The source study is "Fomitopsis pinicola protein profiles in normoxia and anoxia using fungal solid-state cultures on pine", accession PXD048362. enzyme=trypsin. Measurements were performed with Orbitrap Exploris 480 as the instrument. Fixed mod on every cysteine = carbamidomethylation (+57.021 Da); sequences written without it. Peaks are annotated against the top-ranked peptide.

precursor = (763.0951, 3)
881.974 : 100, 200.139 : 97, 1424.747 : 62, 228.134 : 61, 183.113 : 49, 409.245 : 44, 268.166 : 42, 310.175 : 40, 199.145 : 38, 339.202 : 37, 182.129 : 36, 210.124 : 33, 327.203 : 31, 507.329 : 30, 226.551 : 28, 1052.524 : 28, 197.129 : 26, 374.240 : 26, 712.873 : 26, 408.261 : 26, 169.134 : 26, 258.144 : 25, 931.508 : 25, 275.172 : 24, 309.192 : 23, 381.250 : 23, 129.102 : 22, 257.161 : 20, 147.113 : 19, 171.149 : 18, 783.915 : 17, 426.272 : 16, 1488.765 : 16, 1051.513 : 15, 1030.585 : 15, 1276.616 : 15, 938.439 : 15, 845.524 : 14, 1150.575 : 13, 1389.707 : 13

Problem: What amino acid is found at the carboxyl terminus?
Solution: Residue: lysine (K).

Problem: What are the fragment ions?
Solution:
129.102: y1-H2O
147.113: y1
169.134: int VP-CO
171.149: int VV-CO
197.129: int VP
199.145: int VV
200.139: a2
210.124: b2-H2O
228.134: b2
257.161: y2-H2O
258.144: y2-NH3
268.166: int PVA
275.172: y2
309.192: b3-H2O
310.175: b3-NH3
327.203: b3
339.202: int PVAA
374.240: y3
408.261: b4-H2O
409.245: b4-NH3
426.272: b4
507.329: b5-H2O
712.873: y12(2+)
783.915: y14(2+)
845.524: b9-H2O
881.974: y16(2+)
931.508: y17(2+)
1030.585: y19(2+)
1052.524: y9
1424.747: y12

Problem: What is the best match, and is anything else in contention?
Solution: QVVVVPVAAPFKDYASEIVQK
Confidence: 99%

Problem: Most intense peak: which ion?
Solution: The identity of the m/z 881.974 peak is y16(2+): the last 16 residues (PVAAPFKDYASEIVQK), charge 2+.

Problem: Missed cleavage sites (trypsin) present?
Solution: Yes, 1; the enzyme did not cut after K12.